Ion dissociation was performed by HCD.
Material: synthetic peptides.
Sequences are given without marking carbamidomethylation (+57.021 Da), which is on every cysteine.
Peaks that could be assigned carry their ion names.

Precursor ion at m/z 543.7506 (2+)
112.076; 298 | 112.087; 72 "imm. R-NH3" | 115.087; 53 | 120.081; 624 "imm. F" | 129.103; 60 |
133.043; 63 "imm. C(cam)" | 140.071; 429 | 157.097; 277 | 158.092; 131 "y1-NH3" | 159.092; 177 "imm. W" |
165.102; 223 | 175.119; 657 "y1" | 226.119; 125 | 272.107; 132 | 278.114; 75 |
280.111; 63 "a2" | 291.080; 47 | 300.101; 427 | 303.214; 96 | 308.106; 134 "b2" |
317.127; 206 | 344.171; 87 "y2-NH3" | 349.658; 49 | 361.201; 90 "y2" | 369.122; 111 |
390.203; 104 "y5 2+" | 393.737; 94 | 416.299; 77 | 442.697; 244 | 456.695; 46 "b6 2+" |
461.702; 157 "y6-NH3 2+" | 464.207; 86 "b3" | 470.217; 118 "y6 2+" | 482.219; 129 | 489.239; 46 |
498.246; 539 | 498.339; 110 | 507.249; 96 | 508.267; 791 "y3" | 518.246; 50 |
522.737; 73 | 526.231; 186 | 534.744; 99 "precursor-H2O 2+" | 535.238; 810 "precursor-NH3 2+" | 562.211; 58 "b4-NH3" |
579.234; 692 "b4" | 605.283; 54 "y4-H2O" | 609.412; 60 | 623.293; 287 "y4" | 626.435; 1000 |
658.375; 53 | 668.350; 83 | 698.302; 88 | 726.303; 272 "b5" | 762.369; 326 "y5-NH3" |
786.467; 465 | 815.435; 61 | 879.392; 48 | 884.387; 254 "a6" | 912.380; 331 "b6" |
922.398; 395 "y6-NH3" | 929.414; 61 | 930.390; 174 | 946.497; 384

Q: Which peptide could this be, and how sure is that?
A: FCRDFWR
ID confidence: very strong

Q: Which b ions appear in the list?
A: b2, b3, b4, b5 and b6.